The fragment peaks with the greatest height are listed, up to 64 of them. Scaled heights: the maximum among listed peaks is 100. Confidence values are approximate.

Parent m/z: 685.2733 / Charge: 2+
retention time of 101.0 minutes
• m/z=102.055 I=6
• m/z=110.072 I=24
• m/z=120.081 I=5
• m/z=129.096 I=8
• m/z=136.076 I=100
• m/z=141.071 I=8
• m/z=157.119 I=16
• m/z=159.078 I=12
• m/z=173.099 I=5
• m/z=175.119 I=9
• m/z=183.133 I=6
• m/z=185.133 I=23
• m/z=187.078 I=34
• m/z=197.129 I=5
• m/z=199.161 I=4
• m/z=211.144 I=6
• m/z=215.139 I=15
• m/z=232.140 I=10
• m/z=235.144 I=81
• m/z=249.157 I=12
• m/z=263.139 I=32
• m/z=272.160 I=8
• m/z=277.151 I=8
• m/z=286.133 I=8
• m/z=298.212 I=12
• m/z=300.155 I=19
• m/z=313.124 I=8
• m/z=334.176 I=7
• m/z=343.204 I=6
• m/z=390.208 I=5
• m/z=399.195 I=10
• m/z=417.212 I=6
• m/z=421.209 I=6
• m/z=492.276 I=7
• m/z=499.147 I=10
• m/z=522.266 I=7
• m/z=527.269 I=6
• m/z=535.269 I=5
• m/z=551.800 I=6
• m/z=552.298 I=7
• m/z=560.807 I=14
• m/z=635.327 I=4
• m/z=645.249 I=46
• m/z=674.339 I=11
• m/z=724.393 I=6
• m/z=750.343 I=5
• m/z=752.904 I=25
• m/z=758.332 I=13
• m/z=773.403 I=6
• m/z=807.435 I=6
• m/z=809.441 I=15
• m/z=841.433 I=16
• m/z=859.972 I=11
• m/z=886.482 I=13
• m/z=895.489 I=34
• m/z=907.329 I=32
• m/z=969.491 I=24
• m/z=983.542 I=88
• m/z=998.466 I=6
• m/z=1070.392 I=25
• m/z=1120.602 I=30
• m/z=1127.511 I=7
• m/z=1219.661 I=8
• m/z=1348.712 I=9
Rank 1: GELYC(mmts)LPC(mmts)HDK
Match probability: 99%
Calculated monoisotopic mass: 1368.5335 Da
Precursor mass error: -1.0 ppm
Backbone bonds with an ion: 5 of 10
Measured neutral mass: 1368.532 Da
Stretches of unproven order: G1-L3, P7-C8, H9-K11
Assigned peaks:
| m/z | ion |
|---|---|
| 399.195 | y3 |
| 645.249 | y5 |
| 758.332 | y6 |
| 907.329 | y7 |
| 1070.392 | y8 |
| 300.155 | b3 |
| 159.078 | a2 |
| 272.160 | a3 |
| 499.147 | int. PC(mmts)HD |
| 102.055 | immonium E |
| 110.072 | immonium H |
| 136.076 | immonium Y |
Likely interfering peptide: YVATLGVEVHPLVFHTNR/3 at m/z 684.71, with y1 175.119, b2 263.139, b3 334.176, y3 390.208, y4 527.269, y5 674.339, y6 773.403, y8 983.542, y9 1120.602, y10 1219.661, y11 1348.712

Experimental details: The sample was sourced from Gallus gallus. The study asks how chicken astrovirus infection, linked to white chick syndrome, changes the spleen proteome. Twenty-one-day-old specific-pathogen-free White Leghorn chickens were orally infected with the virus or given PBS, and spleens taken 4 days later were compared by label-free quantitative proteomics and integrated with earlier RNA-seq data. Conditions of this sample: strain: specific-pathogen-free White Leghorn; material: spleen; time: 4 days post-infection. Enzymatic digestion was performed using trypsin. Mass spectrometer used: Q Exactive.